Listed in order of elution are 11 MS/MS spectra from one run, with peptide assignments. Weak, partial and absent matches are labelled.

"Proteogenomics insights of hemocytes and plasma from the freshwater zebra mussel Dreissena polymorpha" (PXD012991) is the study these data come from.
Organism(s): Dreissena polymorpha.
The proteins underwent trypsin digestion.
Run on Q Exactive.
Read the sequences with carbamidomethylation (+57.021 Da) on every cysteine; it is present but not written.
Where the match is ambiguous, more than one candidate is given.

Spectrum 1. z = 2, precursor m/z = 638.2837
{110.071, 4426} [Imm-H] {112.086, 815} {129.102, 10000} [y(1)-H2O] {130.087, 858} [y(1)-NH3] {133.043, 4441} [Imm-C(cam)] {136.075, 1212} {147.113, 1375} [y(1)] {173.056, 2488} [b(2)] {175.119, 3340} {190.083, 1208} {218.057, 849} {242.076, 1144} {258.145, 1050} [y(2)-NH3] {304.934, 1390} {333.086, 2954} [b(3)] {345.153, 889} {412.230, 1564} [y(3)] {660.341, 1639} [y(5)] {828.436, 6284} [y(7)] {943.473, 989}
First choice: DGCNPATFHQK with an M+1 precursor (98%)
Order taken from the database: D1-G2, P5-A6, T7-F8, H9-Q10

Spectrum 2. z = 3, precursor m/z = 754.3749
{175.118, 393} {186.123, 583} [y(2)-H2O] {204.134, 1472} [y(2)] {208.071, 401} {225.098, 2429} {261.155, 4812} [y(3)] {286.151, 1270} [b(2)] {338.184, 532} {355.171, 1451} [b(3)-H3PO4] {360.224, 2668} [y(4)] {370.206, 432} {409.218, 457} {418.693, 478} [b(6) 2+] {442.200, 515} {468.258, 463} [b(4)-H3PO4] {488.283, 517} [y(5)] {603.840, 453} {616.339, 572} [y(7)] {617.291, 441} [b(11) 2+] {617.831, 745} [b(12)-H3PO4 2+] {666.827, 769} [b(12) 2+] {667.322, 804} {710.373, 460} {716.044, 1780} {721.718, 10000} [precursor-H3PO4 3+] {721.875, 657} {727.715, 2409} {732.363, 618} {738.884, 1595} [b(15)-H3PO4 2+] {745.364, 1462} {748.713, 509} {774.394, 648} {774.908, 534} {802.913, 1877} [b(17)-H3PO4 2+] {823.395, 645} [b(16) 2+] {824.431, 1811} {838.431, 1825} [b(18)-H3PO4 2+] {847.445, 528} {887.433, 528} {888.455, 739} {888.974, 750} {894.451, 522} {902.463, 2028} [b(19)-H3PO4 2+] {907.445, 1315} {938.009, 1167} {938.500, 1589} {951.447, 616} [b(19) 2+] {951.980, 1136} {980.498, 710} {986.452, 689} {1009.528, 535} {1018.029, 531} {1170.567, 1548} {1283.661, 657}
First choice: RES(ph)LNRPTAGAVGGQAGAQVGGK (95%)
Order taken from the database: R1-E2, S3-R6, P7-A11, G13-A16, G17-A18, G22-K23

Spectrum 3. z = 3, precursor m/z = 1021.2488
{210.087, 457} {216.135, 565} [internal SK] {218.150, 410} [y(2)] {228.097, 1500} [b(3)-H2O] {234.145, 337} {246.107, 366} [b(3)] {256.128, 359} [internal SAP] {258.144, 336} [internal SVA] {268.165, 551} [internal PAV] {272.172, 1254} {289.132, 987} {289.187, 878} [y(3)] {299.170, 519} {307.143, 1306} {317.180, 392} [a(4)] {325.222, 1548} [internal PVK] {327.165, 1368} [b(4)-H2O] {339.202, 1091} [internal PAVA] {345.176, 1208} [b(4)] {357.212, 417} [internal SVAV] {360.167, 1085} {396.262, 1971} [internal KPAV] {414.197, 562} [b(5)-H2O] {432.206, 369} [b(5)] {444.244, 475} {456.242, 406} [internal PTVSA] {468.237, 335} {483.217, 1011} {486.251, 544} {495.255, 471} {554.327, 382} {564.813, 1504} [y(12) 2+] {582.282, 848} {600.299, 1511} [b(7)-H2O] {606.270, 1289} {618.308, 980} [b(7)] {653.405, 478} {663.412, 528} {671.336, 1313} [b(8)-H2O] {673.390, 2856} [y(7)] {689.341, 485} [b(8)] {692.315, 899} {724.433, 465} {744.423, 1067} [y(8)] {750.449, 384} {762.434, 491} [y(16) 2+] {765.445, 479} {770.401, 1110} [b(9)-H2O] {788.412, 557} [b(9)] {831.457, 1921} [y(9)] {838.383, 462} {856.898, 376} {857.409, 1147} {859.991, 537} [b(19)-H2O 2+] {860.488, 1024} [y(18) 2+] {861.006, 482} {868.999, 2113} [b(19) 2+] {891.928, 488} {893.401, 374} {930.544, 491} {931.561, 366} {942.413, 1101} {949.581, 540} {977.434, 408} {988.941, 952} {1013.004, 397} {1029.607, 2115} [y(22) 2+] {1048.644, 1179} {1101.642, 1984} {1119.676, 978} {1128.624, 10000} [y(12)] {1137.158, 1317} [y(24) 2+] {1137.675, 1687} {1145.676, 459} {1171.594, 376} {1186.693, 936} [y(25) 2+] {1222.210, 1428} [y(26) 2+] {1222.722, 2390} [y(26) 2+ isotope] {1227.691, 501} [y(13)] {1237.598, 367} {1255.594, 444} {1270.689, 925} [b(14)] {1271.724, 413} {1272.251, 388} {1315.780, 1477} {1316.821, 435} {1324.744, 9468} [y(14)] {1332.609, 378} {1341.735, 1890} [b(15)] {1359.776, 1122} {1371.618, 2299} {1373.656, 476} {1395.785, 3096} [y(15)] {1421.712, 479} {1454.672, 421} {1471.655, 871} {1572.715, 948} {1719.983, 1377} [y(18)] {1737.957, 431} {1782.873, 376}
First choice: ASSVSSVAVSKPAVAPVKAPVPTVSAPTSVAAK with an M+1 precursor (99%)
Order taken from the database: A1-S3, S6-V7, S10-K11, P12-V14, P16-V17, P22-V24, P27-V30, A32-K33

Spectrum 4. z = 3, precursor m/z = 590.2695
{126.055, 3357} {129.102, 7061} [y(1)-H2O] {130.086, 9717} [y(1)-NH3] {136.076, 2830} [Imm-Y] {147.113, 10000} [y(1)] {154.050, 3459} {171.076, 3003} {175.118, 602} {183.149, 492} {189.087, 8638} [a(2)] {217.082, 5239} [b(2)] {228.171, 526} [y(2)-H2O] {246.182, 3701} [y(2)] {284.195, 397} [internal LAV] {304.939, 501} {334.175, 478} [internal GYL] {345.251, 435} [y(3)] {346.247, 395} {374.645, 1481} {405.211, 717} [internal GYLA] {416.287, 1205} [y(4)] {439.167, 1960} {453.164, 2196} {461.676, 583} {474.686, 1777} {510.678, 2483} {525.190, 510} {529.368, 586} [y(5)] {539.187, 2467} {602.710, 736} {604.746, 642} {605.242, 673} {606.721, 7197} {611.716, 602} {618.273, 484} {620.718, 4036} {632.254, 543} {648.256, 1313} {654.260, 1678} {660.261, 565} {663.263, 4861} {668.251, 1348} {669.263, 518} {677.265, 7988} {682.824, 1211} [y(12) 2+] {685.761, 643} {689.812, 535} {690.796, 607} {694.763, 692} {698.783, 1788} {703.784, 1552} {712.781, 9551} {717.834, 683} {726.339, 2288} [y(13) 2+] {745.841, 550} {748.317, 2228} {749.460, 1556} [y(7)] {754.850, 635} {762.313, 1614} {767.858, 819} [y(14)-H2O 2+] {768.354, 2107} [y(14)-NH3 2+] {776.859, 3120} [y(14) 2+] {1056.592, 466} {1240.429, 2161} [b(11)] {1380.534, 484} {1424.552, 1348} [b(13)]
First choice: SETSGYLEDGYLAVVK plus a calcium ion in place of two protons (+37.947 Da), site not determined (90%)

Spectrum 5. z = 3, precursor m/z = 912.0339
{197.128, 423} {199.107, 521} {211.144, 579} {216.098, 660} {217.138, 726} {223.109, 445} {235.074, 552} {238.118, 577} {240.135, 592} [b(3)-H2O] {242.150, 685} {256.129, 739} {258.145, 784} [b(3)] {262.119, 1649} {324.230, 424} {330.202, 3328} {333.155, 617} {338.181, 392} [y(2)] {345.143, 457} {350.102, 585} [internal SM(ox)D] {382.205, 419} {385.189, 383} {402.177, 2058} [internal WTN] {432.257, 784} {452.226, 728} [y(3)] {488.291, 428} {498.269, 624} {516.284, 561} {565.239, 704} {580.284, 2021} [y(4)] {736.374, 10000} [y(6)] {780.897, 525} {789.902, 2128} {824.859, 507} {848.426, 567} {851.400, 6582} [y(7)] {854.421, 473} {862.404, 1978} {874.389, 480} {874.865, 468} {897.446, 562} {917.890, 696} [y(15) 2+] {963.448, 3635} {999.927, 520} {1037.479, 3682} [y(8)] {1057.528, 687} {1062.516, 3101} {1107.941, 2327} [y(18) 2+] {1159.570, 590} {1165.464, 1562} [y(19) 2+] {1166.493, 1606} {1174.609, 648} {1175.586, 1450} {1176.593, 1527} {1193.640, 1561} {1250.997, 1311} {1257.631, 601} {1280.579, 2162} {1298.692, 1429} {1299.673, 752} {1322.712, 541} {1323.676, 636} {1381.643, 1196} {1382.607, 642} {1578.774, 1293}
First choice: GISM(ox)DGCYSTGWTNEWDGVQNYR, carrying a sodium ion in place of a proton (+21.982 Da) at an undetermined site (90%)

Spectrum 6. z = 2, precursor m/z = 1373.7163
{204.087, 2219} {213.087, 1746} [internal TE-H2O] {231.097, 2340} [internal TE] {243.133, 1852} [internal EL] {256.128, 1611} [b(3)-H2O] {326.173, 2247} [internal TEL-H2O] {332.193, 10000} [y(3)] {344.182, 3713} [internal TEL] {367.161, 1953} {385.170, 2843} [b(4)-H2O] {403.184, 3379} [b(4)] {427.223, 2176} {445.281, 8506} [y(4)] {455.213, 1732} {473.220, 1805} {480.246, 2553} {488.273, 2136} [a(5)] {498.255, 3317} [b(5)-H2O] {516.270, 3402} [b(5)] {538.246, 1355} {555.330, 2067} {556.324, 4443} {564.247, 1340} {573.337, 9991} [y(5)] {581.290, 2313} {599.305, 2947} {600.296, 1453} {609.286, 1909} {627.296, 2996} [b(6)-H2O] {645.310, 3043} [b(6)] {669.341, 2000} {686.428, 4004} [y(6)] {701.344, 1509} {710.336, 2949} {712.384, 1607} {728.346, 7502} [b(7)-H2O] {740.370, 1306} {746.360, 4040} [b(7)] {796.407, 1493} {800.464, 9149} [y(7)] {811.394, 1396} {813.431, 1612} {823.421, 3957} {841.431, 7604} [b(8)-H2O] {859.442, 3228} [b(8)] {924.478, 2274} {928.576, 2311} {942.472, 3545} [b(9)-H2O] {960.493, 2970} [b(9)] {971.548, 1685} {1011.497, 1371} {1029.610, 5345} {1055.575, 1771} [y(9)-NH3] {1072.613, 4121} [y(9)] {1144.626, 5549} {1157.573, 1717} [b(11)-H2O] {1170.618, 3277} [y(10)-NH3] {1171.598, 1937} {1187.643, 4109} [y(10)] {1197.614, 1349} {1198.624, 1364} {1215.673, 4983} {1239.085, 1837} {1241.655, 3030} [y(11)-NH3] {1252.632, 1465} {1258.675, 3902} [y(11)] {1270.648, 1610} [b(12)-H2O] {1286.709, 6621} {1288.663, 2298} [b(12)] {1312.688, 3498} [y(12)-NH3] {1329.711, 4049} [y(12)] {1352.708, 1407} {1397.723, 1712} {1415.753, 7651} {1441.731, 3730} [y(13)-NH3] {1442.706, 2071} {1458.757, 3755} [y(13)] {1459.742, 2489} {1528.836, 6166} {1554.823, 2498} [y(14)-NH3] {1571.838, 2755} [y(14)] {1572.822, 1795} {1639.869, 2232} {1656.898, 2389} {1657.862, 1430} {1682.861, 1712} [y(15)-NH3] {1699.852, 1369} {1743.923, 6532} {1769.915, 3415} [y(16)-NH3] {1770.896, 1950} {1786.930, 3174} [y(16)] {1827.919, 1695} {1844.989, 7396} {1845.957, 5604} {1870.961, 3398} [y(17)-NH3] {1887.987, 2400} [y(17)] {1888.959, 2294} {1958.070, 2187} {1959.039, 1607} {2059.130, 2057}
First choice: ATTELETLTSQLEAADTK(carb)NIQLGQK (90%)
Order taken from the database: A1-E4, S10-Q11, T17-K18, G23-K25

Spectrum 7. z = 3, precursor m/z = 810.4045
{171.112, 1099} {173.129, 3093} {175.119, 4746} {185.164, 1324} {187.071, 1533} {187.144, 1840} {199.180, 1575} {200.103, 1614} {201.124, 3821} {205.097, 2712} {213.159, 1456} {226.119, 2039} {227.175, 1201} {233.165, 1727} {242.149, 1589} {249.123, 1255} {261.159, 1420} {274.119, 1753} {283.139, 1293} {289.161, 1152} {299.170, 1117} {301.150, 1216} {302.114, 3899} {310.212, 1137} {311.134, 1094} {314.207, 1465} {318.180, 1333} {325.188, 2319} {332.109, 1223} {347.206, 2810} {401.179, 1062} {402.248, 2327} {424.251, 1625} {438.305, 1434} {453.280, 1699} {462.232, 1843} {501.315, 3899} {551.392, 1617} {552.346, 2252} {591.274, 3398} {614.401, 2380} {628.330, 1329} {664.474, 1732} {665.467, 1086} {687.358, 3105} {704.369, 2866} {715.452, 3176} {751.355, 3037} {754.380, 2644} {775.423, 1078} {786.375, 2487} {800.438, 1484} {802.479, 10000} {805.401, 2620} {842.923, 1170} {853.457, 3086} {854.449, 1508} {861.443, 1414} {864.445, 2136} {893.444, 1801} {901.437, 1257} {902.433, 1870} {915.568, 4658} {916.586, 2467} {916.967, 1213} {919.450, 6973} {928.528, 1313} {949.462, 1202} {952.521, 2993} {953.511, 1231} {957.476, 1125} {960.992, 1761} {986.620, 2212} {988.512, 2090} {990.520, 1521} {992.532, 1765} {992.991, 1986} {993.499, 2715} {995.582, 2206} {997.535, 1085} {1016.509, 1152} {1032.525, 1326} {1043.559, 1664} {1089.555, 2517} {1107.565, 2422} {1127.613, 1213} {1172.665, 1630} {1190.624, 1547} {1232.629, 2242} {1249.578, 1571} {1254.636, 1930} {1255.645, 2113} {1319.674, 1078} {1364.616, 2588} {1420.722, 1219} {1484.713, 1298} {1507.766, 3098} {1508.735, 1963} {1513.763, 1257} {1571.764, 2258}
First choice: no reliable match

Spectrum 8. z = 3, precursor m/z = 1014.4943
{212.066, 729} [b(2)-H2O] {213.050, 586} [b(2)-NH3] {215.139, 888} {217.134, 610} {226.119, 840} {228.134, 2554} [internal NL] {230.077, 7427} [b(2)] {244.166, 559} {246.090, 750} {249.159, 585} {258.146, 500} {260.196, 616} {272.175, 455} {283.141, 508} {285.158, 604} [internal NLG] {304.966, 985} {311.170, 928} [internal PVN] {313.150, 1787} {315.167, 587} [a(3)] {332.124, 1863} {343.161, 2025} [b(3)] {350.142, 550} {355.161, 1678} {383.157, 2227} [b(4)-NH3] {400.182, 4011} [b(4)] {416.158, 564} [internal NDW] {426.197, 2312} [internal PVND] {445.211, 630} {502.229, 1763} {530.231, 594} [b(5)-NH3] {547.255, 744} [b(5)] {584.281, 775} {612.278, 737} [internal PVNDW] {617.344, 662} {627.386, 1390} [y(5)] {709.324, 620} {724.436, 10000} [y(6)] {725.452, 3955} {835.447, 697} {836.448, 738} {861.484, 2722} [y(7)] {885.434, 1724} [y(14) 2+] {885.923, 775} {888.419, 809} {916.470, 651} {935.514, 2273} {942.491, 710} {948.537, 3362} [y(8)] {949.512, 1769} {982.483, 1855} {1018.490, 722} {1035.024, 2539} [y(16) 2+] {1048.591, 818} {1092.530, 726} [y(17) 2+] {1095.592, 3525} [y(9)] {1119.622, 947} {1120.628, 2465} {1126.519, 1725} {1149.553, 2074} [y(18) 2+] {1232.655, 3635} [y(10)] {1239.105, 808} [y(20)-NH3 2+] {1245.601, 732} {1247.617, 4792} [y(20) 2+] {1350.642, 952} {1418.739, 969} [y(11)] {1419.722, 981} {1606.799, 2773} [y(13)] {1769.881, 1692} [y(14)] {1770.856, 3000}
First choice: DNLGFPVNDWLYSTWHFSHPPLLER with an M+1 precursor (99%)
Order taken from the database: D1-N2, P6-V7, W10-L11, S13-T14, P21-R25

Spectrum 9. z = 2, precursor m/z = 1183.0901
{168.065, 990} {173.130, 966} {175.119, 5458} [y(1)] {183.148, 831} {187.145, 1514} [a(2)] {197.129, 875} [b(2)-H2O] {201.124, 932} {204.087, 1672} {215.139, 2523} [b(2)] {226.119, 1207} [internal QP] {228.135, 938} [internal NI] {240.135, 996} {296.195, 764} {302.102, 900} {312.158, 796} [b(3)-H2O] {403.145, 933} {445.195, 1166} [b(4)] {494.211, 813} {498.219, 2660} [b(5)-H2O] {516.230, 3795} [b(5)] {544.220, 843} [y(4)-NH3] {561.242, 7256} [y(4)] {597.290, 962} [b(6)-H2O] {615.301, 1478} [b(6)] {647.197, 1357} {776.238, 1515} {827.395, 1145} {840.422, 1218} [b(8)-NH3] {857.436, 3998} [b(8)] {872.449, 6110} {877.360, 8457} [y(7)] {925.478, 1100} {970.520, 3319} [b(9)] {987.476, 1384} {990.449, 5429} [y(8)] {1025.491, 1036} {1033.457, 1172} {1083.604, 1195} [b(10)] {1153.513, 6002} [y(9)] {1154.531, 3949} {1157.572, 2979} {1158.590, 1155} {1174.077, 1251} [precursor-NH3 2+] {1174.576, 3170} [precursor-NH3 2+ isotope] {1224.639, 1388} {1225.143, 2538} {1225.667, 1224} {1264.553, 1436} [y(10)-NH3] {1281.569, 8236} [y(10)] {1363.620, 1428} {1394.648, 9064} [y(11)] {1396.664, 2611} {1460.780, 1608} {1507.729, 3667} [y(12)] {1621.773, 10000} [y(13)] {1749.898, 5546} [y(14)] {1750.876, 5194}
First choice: TLDDAVKNIIQYLGMQPCER with an M+1 precursor (99%)
Order taken from the database: T1-L2, G14-Q16, P17-E19

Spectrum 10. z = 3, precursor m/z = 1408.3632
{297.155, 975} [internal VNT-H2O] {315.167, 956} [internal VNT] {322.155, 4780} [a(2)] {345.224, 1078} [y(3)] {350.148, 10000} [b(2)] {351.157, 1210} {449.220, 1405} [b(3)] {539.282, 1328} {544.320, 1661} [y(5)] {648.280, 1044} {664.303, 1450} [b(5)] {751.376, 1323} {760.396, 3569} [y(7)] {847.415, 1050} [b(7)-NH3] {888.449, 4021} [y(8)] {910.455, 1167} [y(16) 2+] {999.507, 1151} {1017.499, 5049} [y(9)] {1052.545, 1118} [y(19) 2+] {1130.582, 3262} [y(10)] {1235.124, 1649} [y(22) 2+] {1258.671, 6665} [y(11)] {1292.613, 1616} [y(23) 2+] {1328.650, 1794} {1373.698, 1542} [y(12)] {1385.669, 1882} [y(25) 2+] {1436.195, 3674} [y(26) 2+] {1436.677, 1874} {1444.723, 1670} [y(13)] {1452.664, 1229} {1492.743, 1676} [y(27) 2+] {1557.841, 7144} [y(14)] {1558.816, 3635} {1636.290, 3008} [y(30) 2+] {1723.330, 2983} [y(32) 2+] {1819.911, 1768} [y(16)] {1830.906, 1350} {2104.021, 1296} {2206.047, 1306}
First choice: YWVNTLSSSSLLTN(deam)ADYTTGQVFDLADKLEQSEAQLGR with an M+1 precursor (85%)
Order taken from the database: Y1-W2, N4-T5, S9-L11, N14-A15, Y17-T19, G20-V22, F23-D24, S32-E33, A34-Q35, L36-R38

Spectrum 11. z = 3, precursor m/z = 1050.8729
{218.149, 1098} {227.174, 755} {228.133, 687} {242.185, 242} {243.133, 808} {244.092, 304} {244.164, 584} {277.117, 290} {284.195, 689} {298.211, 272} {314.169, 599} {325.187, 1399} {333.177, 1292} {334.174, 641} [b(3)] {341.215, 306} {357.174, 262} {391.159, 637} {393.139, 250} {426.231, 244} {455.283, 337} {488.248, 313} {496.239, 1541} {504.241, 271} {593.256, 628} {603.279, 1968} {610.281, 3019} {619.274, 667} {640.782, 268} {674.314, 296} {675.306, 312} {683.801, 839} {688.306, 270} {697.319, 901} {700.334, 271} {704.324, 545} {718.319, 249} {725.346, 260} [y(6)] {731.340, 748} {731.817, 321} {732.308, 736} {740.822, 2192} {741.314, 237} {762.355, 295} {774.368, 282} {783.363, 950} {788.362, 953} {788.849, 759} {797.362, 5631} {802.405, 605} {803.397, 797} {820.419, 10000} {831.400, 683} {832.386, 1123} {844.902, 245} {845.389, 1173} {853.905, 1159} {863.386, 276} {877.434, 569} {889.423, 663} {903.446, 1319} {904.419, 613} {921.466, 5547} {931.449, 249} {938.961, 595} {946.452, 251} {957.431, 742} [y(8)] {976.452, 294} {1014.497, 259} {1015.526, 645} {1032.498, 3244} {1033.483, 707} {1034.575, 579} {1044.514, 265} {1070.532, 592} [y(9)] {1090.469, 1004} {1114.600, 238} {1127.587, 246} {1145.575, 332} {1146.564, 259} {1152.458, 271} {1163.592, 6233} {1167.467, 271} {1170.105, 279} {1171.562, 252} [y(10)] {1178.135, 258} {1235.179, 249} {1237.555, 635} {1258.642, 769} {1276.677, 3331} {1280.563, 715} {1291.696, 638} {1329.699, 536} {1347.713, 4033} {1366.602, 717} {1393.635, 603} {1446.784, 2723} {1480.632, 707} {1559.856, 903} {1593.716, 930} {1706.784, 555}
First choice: LGYISVVDTLKDITEVTETITMGDDKYK with an M+3 precursor (60%)